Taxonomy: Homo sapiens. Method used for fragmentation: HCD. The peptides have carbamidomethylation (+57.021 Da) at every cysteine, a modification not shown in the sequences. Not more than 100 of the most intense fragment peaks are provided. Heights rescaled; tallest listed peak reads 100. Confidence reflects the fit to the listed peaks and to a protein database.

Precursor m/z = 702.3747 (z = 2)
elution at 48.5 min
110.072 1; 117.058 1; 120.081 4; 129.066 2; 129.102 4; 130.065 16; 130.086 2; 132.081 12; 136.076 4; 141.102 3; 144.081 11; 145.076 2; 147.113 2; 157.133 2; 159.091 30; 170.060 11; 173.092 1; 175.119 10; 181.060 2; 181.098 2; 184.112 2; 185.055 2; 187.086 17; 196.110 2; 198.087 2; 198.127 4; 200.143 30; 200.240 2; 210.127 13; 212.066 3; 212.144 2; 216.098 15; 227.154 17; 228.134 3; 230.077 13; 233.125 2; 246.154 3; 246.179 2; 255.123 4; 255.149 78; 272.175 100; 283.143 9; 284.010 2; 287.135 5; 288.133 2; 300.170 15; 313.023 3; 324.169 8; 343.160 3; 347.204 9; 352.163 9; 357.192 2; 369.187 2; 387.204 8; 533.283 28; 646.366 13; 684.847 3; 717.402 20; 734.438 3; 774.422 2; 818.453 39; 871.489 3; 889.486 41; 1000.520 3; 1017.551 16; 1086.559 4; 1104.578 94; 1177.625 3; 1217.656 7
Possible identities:
1. WISQATAIWTAR [99%]
Theoretical neutral mass: 1402.7357 Da
Mass error: -0.6 ppm
Matched intensity: 59%
Cleavages seen: 11 of 11
Measured neutral mass: 1402.735 Da
Ions assigned: {"159.09": "Imm-W", "173.09": "int. AT", "175.12": "y1", "198.09": "int. SQ-H2O", "216.10": "int. SQ", "246.15": "y2", "272.18": "a2", "287.14": "int. SQA", "288.13": "int. WT", "300.17": "b2", "347.20": "y3", "369.19": "b3-H2O", "387.20": "b3", "533.28": "y4", "646.37": "y5", "717.40": "y6", "818.45": "y7", "889.49": "y8", "1000.52": "y9-NH3", "1017.55": "y9", "1086.56": "y10-H2O", "1104.58": "y10", "1217.66": "y11"}